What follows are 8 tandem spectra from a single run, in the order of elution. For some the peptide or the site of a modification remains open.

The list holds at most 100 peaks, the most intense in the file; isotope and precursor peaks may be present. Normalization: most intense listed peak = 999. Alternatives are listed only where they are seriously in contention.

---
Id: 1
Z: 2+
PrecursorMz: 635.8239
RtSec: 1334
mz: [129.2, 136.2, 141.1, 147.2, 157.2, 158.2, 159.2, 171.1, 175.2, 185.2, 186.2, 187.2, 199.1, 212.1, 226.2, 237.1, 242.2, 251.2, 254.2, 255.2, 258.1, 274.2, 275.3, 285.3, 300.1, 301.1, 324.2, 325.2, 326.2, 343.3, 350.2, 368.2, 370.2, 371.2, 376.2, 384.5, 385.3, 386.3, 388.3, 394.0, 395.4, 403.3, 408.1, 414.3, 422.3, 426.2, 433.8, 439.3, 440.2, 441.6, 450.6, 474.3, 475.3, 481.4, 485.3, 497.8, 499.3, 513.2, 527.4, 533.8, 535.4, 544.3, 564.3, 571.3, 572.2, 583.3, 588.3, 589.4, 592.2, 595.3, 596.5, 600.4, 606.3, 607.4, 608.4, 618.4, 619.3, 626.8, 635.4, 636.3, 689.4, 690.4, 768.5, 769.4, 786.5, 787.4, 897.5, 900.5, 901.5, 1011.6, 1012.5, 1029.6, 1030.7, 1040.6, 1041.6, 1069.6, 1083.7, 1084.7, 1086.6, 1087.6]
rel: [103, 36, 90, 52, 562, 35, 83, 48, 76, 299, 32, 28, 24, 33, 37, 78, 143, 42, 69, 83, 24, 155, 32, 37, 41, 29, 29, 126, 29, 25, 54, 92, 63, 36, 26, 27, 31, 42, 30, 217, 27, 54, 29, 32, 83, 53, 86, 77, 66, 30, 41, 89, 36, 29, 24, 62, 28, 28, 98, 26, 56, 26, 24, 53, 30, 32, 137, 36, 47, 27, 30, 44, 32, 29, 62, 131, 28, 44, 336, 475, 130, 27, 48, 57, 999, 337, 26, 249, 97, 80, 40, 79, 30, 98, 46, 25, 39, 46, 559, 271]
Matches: {"ALGT[Formyl]NPTNAEVR": 0.90}
Modified residues: formylation on T4 | Calculated monoisotopic mass: 1269.6313 Da
Peak labels:
157.2: a2
175.2: y1
185.2: b2
242.2: b3
274.2: y2
343.3: a4
386.3: y3-NH3
394.0: y7^2
403.3: y3
474.3: y4
475.3: y4 13C
485.3: b5
564.3: b6-H2O
588.3: y5
589.4: y5 13C
689.4: y6
690.4: y6 13C
768.5: y7-H2O
786.5: y7
787.4: y7 13C
900.5: y8
901.5: y8 13C
1011.6: y9-H2O
1029.6: y9
1030.7: y9 13C
1069.6: y10-NH3
1086.6: y10
1087.6: y10 13C

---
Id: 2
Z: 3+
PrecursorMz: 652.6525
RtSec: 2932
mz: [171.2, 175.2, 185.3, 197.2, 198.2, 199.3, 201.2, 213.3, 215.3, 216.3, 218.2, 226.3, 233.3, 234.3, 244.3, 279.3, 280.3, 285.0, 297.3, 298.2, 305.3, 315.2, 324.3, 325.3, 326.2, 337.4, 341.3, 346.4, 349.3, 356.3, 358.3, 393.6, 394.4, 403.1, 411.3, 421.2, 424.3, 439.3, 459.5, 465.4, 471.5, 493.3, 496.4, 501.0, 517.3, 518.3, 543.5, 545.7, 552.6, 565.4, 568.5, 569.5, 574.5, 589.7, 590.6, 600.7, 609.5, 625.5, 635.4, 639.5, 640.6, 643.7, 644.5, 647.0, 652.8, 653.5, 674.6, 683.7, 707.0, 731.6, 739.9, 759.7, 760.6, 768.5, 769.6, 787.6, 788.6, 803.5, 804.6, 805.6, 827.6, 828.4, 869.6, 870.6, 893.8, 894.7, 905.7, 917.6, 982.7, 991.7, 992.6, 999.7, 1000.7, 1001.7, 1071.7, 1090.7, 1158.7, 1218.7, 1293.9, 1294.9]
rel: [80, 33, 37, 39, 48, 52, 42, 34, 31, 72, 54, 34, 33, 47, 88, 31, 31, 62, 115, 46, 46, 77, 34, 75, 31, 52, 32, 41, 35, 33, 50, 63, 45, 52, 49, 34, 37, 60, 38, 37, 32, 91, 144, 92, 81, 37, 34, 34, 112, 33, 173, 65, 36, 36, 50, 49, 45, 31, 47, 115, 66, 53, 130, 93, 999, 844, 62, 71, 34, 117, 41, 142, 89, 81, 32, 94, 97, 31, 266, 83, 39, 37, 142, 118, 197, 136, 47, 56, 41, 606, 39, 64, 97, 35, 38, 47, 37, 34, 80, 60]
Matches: {"[Formyl]-EGSHGLSMLGRPDIEMAK": 0.80}
Peak labels:
201.2: y2-NH3
218.2: y2
305.3: b6^2
349.3: y3
439.3: b4
552.6: y15^3
565.4: y10^2
568.5: b11-H2O^2
600.7: y17^3
647.0: precursor-H2O^3
683.7: b13^2
739.9: b14^2
759.7: y14^2
803.5: y7
804.6: b15^2
905.7: b17^2

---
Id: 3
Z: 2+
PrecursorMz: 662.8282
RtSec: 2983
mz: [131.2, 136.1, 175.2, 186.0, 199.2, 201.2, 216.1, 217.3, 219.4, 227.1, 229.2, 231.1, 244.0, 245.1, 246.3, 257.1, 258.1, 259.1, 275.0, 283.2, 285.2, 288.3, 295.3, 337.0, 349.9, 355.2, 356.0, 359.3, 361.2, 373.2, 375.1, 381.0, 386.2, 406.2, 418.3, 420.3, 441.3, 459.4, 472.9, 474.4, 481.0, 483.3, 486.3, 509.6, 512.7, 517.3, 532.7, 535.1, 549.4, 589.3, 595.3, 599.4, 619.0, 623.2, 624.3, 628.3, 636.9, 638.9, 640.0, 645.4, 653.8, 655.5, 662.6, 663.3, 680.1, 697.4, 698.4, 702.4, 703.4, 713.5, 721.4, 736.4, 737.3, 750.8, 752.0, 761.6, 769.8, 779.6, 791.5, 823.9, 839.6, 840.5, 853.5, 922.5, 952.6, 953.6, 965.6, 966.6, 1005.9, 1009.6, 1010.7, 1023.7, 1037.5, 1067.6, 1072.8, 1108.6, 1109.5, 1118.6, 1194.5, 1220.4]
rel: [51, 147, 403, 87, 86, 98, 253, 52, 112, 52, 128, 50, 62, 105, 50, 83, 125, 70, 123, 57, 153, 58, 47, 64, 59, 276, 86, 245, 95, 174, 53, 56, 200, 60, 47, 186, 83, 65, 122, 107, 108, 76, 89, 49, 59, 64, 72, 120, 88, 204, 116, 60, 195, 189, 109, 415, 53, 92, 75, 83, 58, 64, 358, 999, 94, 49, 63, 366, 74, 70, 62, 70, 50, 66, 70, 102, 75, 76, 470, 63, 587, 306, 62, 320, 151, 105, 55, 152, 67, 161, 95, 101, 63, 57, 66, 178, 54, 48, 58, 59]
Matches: {"[Formyl]-DTQIHLDDALR": 0.25, "[Formyl]-DTQLHLDDALR": 0.25, "[Formyl]-DTQLHLDDAIR": 0.25, "DT[Formyl]QIHLDDALR": 0.05}
Peak labels for the first candidate:
175.2: y1
227.1: b2-H2O
245.1: b2
288.3: y2
295.3: y5^2
355.2: b3-H2O
359.3: y3
373.2: b3
420.3: y7^2
474.4: y4
486.3: b4
589.3: y5
623.2: b5
702.4: y6
703.4: y6 13C
736.4: b6
839.6: y7
840.5: y7 13C
952.6: y8
953.6: y8 13C
966.6: b8
1037.5: b9

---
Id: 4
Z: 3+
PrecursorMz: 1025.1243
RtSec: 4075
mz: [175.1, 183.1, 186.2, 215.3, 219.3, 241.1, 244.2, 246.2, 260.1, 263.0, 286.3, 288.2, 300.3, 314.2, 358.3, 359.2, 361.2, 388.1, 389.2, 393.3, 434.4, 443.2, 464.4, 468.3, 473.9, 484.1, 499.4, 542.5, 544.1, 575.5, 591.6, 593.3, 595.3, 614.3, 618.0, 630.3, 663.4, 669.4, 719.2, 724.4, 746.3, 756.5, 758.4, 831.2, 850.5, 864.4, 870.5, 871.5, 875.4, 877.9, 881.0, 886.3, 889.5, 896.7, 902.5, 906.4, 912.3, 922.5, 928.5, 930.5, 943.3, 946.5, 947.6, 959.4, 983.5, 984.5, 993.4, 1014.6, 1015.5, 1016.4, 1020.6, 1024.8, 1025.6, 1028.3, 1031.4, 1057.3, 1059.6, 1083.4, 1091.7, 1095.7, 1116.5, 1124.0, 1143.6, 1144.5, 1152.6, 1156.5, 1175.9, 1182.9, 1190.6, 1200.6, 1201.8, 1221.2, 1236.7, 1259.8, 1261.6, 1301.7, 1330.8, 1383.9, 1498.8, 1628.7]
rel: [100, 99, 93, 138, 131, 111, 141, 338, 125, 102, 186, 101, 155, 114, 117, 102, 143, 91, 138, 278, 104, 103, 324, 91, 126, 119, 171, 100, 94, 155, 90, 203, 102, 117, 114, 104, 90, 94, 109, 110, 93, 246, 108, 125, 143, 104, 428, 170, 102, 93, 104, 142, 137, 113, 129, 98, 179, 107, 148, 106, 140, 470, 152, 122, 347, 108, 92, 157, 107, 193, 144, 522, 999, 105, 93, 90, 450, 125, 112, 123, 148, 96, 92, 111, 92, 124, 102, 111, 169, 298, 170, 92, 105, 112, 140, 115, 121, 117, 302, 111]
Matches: unknown

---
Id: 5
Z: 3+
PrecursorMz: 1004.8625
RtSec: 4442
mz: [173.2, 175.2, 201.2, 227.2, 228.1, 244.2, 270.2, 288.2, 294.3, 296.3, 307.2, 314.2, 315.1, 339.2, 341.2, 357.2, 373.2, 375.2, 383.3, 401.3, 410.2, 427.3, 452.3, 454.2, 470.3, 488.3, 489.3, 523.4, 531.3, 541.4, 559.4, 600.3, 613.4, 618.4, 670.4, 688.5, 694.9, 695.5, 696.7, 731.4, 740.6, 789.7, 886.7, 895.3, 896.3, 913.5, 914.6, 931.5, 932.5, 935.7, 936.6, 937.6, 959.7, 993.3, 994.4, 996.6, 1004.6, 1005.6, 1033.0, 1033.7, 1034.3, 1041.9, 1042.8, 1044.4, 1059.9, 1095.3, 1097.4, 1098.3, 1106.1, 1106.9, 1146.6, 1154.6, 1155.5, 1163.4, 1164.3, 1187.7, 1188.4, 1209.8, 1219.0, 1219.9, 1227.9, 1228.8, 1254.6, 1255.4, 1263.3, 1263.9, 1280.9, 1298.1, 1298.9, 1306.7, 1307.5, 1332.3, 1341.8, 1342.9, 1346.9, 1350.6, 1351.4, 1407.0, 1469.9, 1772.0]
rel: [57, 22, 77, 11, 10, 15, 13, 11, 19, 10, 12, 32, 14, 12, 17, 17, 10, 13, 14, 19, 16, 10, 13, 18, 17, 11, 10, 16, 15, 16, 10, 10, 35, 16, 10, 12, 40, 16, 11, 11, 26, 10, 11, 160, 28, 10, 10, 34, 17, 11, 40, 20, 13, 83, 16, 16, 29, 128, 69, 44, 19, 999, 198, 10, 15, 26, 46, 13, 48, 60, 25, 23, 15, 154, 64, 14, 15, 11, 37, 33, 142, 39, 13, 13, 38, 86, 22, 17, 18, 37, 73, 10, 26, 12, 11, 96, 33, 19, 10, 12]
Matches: {"SLLSSAENEPPVPLVSNWRPPQ[Deamidated]PINNR": 0.75, "SLLSSAENEPPVPLVSN[Deamidated]WRPPQPINNR": 0.15}
Peak labels for the first candidate:
173.2: a2
175.2: y1
201.2: b2
314.2: b3
613.4: y5
694.9: y18^3
740.6: y12^2
895.3: y15^2
931.5: b9
932.5: b9 13C
936.6: y8
937.6: y8 13C
993.3: y17^2
1041.9: y18^2
1106.1: y19^2
1163.4: y20^2
1227.9: y21^2
1263.3: y22^2
1306.7: y23^2
1350.6: y24^2

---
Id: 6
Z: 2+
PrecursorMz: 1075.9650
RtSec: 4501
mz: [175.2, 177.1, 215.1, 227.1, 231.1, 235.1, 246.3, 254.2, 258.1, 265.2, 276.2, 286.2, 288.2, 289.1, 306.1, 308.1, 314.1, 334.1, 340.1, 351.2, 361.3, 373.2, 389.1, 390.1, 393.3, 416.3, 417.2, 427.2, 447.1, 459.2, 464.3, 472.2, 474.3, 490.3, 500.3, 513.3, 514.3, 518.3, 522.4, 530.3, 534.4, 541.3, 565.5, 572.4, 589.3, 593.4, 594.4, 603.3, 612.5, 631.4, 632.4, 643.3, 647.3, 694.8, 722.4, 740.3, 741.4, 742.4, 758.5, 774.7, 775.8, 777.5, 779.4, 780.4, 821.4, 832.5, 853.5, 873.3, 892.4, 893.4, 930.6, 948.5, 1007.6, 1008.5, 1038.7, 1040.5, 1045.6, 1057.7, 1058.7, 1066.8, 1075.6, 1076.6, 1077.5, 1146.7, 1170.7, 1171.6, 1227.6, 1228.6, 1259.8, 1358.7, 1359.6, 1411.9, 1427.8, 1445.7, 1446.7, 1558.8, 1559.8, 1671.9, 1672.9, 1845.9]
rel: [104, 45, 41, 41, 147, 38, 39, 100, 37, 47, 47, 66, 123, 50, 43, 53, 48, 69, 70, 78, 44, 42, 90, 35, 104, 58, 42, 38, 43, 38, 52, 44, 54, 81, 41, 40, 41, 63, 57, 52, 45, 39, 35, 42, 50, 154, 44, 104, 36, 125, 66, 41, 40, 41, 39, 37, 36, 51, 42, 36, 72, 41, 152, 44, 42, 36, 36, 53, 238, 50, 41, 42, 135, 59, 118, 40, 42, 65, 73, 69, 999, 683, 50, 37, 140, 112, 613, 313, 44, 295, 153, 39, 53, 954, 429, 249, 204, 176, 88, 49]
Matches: {"AC[Glutathione]LISMGYDLGEAEFAR": 0.85}
Modified residues: glutathionylation on C2 | Calculated monoisotopic mass: 2149.9119 Da
Peak labels:
175.2: y1
246.3: y2
393.3: y3
522.4: y4
593.4: y5 or b3
722.4: y6
779.4: y7
780.4: y7 13C
892.4: y8
893.4: y8 13C
1007.6: y9
1008.5: y9 13C
1040.5: y16^2
1170.7: y10
1171.6: y10 13C
1227.6: y11
1228.6: y11 13C
1358.7: y12
1359.6: y12 13C
1427.8: y13-H2O
1445.7: y13
1446.7: y13 13C
1558.8: y14
1559.8: y14 13C
1671.9: y15
1672.9: y15 13C

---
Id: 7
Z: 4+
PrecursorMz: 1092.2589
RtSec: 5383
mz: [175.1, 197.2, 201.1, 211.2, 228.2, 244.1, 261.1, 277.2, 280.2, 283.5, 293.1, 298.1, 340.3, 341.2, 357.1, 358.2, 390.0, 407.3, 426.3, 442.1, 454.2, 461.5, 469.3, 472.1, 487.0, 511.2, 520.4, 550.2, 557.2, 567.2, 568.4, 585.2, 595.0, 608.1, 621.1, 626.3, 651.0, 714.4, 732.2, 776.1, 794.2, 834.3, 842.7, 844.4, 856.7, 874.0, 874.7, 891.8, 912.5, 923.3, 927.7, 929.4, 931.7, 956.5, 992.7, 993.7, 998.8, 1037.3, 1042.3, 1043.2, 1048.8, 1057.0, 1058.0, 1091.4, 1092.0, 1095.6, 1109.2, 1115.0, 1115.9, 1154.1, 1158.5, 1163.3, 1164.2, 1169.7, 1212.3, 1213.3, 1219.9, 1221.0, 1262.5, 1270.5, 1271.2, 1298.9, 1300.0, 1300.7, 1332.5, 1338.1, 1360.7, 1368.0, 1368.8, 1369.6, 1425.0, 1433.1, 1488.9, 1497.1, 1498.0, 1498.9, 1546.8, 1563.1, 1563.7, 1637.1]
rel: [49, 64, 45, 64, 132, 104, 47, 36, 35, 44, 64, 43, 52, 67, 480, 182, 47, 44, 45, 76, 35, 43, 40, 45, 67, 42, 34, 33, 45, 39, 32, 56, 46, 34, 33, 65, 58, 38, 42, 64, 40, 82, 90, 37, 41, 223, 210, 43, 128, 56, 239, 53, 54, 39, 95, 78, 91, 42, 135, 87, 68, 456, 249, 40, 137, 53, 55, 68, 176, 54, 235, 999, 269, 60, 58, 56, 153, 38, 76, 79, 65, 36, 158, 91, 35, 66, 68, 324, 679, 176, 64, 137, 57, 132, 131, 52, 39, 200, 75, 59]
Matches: {"LNEIDFYEAFMEEPVTIPDKPNSEEEIVN[Deamidated]FVEEHRR": 0.45, "LNEIDFYEAFMEEPVTIPDKPN[Deamidated]SEEEIVNFVEEHRR": 0.35}
Peak labels for the first candidate:
175.1: y1
211.2: b2-NH3
228.2: b2
340.3: b3-NH3
357.1: b3
585.2: b5
714.4: b6-H2O
912.5: y23^3
998.8: y25^3
1042.3: y26^3
1057.0: y17^2
1095.6: b9
1163.3: y19^2
1219.9: y20^2
1300.0: y32^3 or y10
1368.0: y23^2
1433.1: y24^2
1497.1: y25^2
1563.1: y26^2

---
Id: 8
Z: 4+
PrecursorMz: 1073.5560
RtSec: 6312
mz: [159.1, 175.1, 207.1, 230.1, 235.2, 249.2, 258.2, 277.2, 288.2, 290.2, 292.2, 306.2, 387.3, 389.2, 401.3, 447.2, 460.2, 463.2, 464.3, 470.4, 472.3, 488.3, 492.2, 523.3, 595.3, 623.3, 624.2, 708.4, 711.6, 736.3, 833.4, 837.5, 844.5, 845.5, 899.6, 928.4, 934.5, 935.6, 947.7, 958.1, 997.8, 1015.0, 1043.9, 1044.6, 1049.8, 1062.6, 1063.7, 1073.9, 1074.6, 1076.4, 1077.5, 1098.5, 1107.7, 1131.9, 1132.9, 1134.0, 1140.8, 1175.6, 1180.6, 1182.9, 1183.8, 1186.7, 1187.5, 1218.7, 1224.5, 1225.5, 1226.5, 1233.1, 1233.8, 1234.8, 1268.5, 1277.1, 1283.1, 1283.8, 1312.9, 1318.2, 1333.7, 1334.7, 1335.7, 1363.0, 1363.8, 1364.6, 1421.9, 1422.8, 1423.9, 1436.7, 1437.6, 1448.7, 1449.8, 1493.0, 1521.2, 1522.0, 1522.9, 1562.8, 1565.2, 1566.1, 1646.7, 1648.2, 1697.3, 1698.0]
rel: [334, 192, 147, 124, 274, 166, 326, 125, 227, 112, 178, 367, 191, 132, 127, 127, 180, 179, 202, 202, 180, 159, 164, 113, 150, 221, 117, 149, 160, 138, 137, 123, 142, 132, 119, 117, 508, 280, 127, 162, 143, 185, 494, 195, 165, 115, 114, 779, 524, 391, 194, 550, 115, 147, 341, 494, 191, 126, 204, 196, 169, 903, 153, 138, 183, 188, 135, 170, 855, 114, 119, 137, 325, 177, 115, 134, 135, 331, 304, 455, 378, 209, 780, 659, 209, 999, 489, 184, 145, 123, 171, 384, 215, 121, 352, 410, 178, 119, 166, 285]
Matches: {"YAAWMIYTYSGLFC[Carbamidomethyl]VTVNPYK[Trimethyl]WLPVYKPEVVTAYR": 0.80}
Peak labels:
159.1: imm W
175.1: y1
207.1: a2
235.2: b2
288.2: b3-H2O
306.2: b3
464.3: a4
492.2: b4
595.3: a5
623.3: b5
624.2: b5 13C
708.4: y6
711.6: y12^2
736.3: b6
837.5: y7
899.6: b7
934.5: y8
935.6: y8 13C
958.1: y23^3
1043.9: y26^3
1044.6: y9-H2O
1062.6: y9
1076.4: y17^2
1131.9: y28^3
1132.9: y18^2
1182.9: y19^2
1233.1: y20^2
1283.1: y21^2
1363.0: y22^2
1421.9: y12
1422.8: y12 13C
1436.7: y23^2
1493.0: y24^2
1521.2: y25^2
1565.2: y26^2
1646.7: y27^2
1697.3: y28^2

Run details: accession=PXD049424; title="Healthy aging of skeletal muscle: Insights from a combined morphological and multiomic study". Species sampled: Homo sapiens. Sample conditions: material: skeletal muscle biopsy; clinical group: healthy (no neuromuscular disorder); extract: whole tissue protein lysate, tryptic digest. Cleavage enzyme: trypsin. How were the spectra acquired? On Orbitrap Fusion Lumos, using HCD. Expect fragment mass errors of up to 0.5 m/z.